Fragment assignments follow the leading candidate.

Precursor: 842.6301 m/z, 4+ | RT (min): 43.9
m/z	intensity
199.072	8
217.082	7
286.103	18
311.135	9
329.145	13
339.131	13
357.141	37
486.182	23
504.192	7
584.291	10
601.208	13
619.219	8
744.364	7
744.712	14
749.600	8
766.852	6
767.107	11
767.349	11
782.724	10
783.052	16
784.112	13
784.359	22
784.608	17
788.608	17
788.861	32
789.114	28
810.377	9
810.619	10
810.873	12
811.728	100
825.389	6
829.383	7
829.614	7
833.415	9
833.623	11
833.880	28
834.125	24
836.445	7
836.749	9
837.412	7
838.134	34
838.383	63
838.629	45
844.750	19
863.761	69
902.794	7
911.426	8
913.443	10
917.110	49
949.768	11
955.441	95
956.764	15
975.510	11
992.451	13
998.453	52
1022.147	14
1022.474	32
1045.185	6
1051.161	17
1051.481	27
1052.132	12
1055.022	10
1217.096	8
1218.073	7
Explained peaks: 811.728 y21^3; 955.441 y25^3; 863.761 y23^3; 838.383 prec-NH3^4; 998.453 y26^3; 917.110 y24^3; 838.629 prec-NH3^4 iso1; 357.141 b4-H2O; 838.134 prec-H2O^4; 1022.474 y27^3 iso1; 788.861 y28^4 iso1; 789.114 y28^4 iso2; 486.182 b5-H2O; 844.750 y22^3; 286.103 b3-H2O; 788.608 y28^4; 1051.161 y28^3; 783.052 y20^3 iso1; 1022.147 y27^3; 601.208 b6-H2O; 767.107 y27^4 iso1; 913.443 y8; 584.291 y5; 782.724 y20^3; 199.072 b2-H2O; 1217.096 y21^2; 619.219 b6; 217.082 b2; 744.364 y19^3; 504.192 b5; 766.852 y27^4
Possible peptides:
1. ESSAEDC(cam)GVSDSELSFREDQILSELGHTNR 90%
Modified residues: carbamidomethylation on C7 | Explained intensity: 69% | Observed mass: 3366.491 Da | Order not fixed by the main ion series: E1-S2, S12-L22, S23-L25, G26-R30

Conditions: Sample details: run type: standard. MS2 fragmentation method: HCD. Sample: chemically synthesised peptides.